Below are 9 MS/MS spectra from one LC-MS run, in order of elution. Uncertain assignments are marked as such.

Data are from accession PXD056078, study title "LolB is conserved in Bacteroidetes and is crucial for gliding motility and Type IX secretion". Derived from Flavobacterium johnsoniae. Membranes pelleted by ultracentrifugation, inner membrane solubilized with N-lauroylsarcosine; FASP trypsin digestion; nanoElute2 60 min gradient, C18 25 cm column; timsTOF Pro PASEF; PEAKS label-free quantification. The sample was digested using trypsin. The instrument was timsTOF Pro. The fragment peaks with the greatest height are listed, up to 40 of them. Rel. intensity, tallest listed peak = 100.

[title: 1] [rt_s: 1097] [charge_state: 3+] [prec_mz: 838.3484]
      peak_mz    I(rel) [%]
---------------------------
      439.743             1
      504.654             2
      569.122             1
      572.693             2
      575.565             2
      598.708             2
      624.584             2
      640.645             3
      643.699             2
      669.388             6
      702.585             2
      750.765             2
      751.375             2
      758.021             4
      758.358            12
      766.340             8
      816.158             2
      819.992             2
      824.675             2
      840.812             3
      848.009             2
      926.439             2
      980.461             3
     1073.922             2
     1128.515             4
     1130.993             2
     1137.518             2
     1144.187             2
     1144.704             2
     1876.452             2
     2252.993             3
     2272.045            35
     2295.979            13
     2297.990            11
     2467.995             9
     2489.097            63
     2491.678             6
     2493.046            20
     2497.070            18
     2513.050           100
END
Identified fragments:
mz,ion
669.388,y_7
751.375,y_14²⁺
2295.979,y_22
2513.050,precursor
Leading candidate: GC[+57.0215]PDTDGDGIADKDDKC[+57.0215]PTVAGPK, carrying an aluminium ion in place of three protons (+23.958 Da) at an undetermined site
Chance of being right: 0.40
Precursor neutral mass: 2512.023 Da

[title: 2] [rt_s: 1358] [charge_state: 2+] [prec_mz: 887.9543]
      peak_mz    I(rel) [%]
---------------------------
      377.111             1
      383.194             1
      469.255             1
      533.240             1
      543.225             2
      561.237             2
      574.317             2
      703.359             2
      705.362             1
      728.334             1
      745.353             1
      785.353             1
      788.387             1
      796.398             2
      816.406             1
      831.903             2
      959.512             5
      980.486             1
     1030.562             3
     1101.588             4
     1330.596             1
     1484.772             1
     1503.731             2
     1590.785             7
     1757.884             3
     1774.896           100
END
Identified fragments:
mz,ion
377.111,int SEC[+57.0215]
383.194,b_4-H2O
533.240,a_5
543.225,b_5-H2O
561.237,b_5
574.317,y_6
703.359,y_7
745.353,b_7
816.406,b_8
959.512,y_9
1030.562,y_10
1101.588,y_11
1503.731,y_14
1590.785,y_15
1774.896,precursor
Leading candidate: LASEC[+57.0215]LAAAK[+57.0215]EEGAAVK
Chance of being right: 0.70
Precursor neutral mass: 1773.894 Da

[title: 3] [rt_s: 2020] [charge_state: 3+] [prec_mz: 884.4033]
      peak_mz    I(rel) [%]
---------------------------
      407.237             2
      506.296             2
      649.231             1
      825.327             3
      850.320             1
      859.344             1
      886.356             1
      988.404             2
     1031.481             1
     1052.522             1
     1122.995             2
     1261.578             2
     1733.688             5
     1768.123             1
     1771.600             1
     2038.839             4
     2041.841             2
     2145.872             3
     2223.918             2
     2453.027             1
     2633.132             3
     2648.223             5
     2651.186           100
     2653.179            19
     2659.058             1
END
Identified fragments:
mz,ion
407.237,y_3
506.296,y_4
1031.481,y_9
1122.995,b_19²⁺
2038.839,y_17
2145.872,b_18
2453.027,y_20
Leading candidate: VVNDK[+57.0215]PDFEC[+57.0215]MVEGHTDDVPYK
Chance of being right: 0.30
Precursor neutral mass: 2650.188 Da

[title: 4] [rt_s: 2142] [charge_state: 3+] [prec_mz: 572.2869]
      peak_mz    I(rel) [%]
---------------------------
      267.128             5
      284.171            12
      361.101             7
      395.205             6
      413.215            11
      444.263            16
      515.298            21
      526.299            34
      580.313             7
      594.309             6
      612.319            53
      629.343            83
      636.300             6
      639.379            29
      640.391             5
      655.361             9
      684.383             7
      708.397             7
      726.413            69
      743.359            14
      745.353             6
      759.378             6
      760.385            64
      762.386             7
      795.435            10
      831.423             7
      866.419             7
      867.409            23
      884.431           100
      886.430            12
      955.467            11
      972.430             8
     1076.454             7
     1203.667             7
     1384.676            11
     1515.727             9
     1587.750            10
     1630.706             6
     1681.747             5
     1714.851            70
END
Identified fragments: none made
Leading candidate: not identified
Precursor neutral mass: 1713.839 Da

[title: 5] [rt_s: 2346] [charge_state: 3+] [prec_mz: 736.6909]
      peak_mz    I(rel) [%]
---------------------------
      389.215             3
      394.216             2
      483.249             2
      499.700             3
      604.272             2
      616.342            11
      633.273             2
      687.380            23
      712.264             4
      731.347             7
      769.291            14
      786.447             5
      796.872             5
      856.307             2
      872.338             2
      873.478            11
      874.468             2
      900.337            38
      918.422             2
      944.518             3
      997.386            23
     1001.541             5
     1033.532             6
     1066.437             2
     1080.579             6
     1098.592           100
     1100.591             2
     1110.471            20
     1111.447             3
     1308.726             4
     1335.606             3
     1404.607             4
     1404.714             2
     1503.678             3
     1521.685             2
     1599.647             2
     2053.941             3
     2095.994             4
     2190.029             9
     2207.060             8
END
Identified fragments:
mz,ion
389.215,y_4
616.342,y_6
687.380,y_7
769.291,b_8
786.447,y_8
872.338,a_9
873.478,y_9
900.337,b_9
944.518,y_10
997.386,b_10
1001.541,y_11
1080.579,y_12-H2O
1098.592,y_12
1110.471,b_11
1308.726,y_14
1404.607,b_15-H2O
1503.678,b_16-H2O
1521.685,b_16
Leading candidate: GVITDSDGMPLPGASVAVQGGQK, carrying an aluminium ion in place of three protons (+23.958 Da) at an undetermined site
Chance of being right: 0.90
Precursor neutral mass: 2207.051 Da

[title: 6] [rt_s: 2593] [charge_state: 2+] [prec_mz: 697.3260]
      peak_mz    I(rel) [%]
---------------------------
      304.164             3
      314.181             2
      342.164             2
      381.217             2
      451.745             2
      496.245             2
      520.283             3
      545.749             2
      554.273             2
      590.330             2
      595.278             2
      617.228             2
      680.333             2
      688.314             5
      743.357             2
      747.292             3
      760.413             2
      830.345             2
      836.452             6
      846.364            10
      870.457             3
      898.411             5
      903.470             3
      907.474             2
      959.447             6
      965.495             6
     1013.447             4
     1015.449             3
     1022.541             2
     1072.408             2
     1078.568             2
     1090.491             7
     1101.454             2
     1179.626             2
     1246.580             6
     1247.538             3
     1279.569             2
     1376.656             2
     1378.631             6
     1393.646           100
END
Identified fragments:
mz,ion
304.164,b_3
381.217,y_3
496.245,y_4
545.749,y_9²⁺
595.278,y_10²⁺
688.314,precursor-H2O²⁺
747.292,y_6
846.364,y_7
898.411,b_8
959.447,y_8
1013.447,b_9
1090.491,y_9
1246.580,y_11
1247.538,b_11
1393.646,precursor
Leading candidate: FGVMLVNDDSFK + a sodium ion in place of a proton (+21.982 Da) (site open)
Chance of being right: 0.90
Precursor neutral mass: 1392.637 Da

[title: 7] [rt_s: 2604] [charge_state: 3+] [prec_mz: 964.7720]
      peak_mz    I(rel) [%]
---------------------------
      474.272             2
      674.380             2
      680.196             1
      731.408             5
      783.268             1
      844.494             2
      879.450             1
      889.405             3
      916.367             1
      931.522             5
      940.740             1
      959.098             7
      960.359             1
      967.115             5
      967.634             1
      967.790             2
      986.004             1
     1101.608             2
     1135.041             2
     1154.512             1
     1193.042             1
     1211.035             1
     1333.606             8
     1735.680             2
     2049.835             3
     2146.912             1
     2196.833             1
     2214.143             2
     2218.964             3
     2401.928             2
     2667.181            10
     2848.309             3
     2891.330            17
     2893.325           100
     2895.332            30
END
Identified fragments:
mz,ion
474.272,y_4
674.380,y_6
731.408,y_7
844.494,y_8
931.522,y_9
959.098,precursor-NH3³⁺
986.004,y_21-NH3²⁺
1101.608,y_11
2214.143,y_23
2218.964,b_23
Leading candidate: NIPDADPESGLGSNVGSQGLSIGSLPTTR, carrying an iron(III) ion in place of three protons (+52.911 Da) at an undetermined site
Chance of being right: 0.40
Precursor neutral mass: 2891.294 Da

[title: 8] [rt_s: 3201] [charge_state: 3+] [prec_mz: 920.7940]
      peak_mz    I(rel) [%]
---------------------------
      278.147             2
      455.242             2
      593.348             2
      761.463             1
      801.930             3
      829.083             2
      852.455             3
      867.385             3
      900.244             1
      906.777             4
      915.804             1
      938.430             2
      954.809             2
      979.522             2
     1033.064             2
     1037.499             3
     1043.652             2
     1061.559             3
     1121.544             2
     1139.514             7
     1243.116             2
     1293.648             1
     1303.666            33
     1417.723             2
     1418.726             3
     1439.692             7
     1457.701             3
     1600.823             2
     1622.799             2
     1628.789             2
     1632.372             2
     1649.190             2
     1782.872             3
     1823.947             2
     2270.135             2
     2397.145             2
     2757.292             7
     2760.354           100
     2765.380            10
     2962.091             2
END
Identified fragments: none made
Leading candidate: no reliable match
Precursor neutral mass: 2759.360 Da

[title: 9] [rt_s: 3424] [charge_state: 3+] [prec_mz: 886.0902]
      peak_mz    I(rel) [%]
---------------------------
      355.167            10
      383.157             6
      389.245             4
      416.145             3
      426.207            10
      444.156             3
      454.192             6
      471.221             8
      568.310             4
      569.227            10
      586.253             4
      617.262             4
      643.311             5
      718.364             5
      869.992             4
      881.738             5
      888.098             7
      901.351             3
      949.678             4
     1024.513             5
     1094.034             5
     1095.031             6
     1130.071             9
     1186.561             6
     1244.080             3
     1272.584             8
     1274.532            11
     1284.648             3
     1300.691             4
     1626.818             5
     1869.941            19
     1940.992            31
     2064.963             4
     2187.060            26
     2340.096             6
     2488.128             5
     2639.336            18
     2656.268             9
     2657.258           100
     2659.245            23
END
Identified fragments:
mz,ion
383.157,b_4
389.245,y_4
454.192,b_5
569.227,b_6
1869.941,y_16
1940.992,y_17
Leading candidate: LGDN[-17.0265]ADM[+15.9949]AMIELVDFNELYNGGKK
Chance of being right: 0.15
Runners-up: LGDNADM[+15.9949]AMIELVDFN[-17.0265]ELYNGGKK, probability 0.05; LGDNADM[+15.9949]AMIELVDFNELYN[-17.0265]GGKK, probability 0.05
Precursor neutral mass: 2655.249 Da